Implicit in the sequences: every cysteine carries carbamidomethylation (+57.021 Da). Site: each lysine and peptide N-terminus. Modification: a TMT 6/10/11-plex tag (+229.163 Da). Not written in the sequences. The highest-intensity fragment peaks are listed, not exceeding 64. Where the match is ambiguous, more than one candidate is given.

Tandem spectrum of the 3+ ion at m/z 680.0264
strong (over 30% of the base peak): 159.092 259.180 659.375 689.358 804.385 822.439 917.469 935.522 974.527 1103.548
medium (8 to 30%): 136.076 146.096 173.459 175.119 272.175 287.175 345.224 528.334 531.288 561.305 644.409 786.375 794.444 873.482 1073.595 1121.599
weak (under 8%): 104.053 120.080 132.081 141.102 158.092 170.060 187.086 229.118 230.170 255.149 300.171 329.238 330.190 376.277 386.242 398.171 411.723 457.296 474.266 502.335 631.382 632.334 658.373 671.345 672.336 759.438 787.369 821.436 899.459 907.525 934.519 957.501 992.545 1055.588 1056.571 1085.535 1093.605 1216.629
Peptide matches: {"VQAMYIWIDGTGEGLR": "very strong"}
Modified residues: only the fixed ones | Elemental formula: C89[13C]4H145N22[15N]O26S | Protein match: Glutamine synthetase (GLUL, P15104) | Species: Homo sapiens | Order not shown by the fragments: G14-L15
Marked peaks: [(822.439, "b5"), (804.385, "y8"), (935.522, "b6"), (659.375, "b4"), (159.092, "immonium W"), (689.358, "y7"), (917.469, "y9"), (1103.548, "y10"), (528.334, "b3"), (136.076, "immonium Y"), (272.175, "IW-CO internal"), (531.288, "y5"), (1121.599, "b7"), (175.119, "y1"), (345.224, "y3"), (794.444, "a5"), (786.375, "y8-H2O"), (457.296, "b2"), (907.525, "a6"), (632.334, "y6"), (1085.535, "y10-H2O"), (899.459, "y9-H2O"), (300.171, "IW internal"), (230.170, "intact tag"), (329.238, "b1"), (1216.629, "y11"), (631.382, "a4"), (104.053, "immonium M"), (671.345, "y7-H2O"), (474.266, "y4"), (1093.605, "a7"), (158.092, "y1-NH3"), (672.336, "y7-NH3"), (229.118, "ID internal")]

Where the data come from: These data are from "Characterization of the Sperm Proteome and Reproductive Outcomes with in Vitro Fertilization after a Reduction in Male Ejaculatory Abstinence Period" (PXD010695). Taxonomy: Homo sapiens. Sample details: material: sperm from semen; clinical group: normal. The protease used was trypsin. Run on Orbitrap Fusion, fragmented with HCD.